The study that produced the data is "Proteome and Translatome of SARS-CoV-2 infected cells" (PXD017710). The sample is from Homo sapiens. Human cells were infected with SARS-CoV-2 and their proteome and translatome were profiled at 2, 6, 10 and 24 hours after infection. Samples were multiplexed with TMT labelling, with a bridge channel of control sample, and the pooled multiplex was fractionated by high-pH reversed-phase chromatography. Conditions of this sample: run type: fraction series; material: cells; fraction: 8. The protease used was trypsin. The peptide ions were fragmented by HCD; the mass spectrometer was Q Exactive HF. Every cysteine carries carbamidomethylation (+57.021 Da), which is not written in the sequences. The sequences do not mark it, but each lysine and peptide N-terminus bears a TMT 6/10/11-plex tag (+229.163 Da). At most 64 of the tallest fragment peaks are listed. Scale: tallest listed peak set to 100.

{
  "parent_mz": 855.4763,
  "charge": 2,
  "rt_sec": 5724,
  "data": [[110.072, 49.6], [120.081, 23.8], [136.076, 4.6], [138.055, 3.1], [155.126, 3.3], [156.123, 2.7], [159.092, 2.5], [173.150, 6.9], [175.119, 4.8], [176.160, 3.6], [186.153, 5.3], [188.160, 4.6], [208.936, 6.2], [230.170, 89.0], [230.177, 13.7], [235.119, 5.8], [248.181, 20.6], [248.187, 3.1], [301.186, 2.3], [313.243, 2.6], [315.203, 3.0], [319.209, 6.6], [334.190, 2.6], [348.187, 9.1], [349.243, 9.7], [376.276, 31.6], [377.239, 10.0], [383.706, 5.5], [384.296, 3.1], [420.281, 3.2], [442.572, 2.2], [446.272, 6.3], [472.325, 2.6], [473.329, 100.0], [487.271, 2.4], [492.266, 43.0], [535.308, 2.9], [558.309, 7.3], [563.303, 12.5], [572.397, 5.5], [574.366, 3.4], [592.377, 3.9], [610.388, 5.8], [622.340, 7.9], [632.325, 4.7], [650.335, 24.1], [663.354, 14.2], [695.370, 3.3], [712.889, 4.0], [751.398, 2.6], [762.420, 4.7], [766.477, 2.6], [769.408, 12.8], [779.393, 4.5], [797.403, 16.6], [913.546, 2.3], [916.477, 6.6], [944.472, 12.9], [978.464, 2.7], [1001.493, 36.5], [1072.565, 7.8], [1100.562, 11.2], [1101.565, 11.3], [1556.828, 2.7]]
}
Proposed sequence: FDASFFGVHPK [confident]
PTMs: only the fixed ones | Precursor mass error: +2.2 ppm | Matched intensity: 75% | Bonds covered: 10 of 10 | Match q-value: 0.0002 | From protein: Fatty acid synthase (FASN, P49327) | Protein's organism: Homo sapiens | Neutral mass: 1708.938 Da | Residues whose order the peaks leave open: none
Annotated peaks: Imm-H (110.07); Imm-F (120.08); cleaved tag (230.17); int(HP) (235.12); int(VHP) (334.19); a1 (349.24); y1 (376.28); b1 (377.24); y2 (473.33); b2 (492.27); a3 (535.31); b3 (563.30); y3-18 (592.38); y3 (610.39); a4 (622.34); b4-18 (632.33); b4 (650.34); y5 (766.48); a5 (769.41); b5-18 (779.39); b5 (797.40); y6 (913.55); a6 (916.48); b6 (944.47); b7 (1001.49); a8 (1072.57); b8 (1100.56); b8+i (1101.57)